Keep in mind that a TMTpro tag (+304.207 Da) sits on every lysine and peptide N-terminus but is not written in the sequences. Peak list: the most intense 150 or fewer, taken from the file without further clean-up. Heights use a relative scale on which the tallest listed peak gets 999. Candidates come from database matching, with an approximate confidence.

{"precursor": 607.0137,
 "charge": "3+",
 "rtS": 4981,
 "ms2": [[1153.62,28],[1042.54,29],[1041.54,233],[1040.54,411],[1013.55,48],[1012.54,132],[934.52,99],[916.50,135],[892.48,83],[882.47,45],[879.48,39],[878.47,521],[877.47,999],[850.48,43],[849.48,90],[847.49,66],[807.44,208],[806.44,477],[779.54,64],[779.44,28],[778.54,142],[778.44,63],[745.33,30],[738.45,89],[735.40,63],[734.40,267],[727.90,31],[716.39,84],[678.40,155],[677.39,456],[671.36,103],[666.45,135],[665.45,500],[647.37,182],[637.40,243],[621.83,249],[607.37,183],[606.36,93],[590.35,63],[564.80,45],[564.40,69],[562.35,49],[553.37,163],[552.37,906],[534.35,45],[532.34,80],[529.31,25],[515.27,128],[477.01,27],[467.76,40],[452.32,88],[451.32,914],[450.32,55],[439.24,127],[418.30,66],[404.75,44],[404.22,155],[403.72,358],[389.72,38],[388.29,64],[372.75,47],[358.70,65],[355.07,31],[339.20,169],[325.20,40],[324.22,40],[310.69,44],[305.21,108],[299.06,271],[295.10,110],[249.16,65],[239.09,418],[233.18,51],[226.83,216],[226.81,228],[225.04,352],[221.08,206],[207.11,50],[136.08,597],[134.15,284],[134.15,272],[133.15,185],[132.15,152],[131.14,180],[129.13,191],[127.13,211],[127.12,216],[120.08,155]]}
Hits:
  INDSLSFTWK | 0.99
Theoretical neutral mass: 1818.0173 Da; Precursor mass error: +1.1 ppm; Explained intensity: 28%; Bonds covered: 9 of 9; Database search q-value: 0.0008; Protein match: Uncharacterized protein (Bd2467, Q6MKD3); Precursor neutral mass: 1818.019 Da
Fragment matches: immonium F at 120.08, reporter at 127.12, reporter at 127.13, reporter at 129.13, reporter at 131.14, reporter at 132.15, reporter at 133.15, reporter at 134.15, reporter at 134.15, intact tag at 305.21, y2-17^2 at 310.69, b1 at 418.30, y1 at 451.32, y1 iso1 at 452.32, b2 at 532.34, y2 at 637.40, b3 at 647.37, b4-18 at 716.39, b4 at 734.40, b4 iso1 at 735.40, y3 at 738.45, b5 at 847.49, b6-18 at 916.50, b6 at 934.52

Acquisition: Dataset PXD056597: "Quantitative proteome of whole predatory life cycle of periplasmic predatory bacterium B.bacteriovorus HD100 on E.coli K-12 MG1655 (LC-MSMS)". The origin of the sample is Bdellovibrio bacteriovorus HD100. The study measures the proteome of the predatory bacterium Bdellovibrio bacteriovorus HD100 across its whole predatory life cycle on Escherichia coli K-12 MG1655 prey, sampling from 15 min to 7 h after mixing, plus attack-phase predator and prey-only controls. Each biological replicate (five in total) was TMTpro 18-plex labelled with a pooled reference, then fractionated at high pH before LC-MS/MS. Recorded for this sample: strain: HD100 and K-12 MG1655; material: cell pellet; genotype: wild type; medium: Ca/HEPES buffer. Protein digestion was performed with trypsin. These spectra were measured on Orbitrap Fusion Lumos.